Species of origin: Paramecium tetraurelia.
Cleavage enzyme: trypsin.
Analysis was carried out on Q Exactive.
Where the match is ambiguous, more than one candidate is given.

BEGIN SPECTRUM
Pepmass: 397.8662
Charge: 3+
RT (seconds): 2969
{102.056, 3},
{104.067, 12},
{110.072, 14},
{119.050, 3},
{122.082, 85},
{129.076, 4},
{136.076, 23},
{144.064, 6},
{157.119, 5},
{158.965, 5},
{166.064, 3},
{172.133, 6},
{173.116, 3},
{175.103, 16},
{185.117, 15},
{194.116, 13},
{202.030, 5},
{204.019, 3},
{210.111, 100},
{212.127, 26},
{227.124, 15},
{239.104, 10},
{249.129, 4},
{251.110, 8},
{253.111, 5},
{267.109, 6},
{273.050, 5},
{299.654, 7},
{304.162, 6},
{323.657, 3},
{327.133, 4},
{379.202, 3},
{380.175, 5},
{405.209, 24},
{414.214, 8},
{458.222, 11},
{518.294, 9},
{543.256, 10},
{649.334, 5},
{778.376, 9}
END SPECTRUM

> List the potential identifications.
YIHEMLTER [99%]

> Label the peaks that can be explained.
[(304.162, "y2"), (405.209, "y3"), (518.294, "y4"), (649.334, "y5"), (778.376, "y6"), (458.222, "y7^2"), (414.214, "b3"), (543.256, "b4"), (102.056, "E immonium"), (110.072, "H immonium"), (136.076, "Y immonium")]

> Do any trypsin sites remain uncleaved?
None present.

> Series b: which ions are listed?
b3 and b4.

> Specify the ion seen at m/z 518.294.
mz=518.294; ion=y4; description=the last 4 residues (LTER), charge 1+

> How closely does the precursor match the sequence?
Computed m/z 397.8657, giving +1.2 ppm error.